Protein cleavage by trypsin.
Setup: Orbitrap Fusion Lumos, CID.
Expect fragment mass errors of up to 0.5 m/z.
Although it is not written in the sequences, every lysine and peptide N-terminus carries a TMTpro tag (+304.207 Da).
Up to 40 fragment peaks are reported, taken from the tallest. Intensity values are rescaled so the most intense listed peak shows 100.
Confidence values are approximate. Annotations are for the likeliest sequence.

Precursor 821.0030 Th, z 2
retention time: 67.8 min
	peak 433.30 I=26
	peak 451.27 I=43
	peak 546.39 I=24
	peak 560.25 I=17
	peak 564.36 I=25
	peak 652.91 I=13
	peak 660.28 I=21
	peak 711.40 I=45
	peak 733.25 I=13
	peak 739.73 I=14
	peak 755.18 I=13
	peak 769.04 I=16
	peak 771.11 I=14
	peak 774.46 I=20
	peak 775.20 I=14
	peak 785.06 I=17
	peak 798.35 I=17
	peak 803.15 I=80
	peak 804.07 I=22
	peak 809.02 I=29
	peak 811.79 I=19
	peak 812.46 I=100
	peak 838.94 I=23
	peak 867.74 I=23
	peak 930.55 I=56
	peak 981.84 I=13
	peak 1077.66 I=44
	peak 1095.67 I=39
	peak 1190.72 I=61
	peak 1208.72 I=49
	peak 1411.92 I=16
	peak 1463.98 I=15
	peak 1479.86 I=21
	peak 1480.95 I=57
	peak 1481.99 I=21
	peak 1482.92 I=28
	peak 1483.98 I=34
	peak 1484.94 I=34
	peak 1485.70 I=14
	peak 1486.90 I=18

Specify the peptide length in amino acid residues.
Residues: 9.

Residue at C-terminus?
Lysine, symbol K.

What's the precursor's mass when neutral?
1639.991 Da, found by subtracting 1.00728 from the m/z and multiplying the difference by 2.

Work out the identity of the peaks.
y1+ = 451.27, y2+ = 564.36, y3+ = 711.40, y5+ = 867.74, y7+ = 1095.67, y8+ = 1208.72, b1+ = 433.30, b2+ = 546.39, b3+ = 660.28, b4+ = 774.46, b6+ = 930.55, b7+ = 1077.66, b8+ = 1190.72

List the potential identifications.
QINNGVFIK
Probability: 99%

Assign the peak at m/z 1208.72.
The ion observed at m/z 1208.72 is y8+. It represents the last 8 residues (INNGVFIK), charge 1+.

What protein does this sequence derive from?
Large ribosomal subunit protein uL30 (RpL7, P32100), residues 119 to 127.

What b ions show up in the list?
b1, b2, b3, b4, b6, b7 and b8.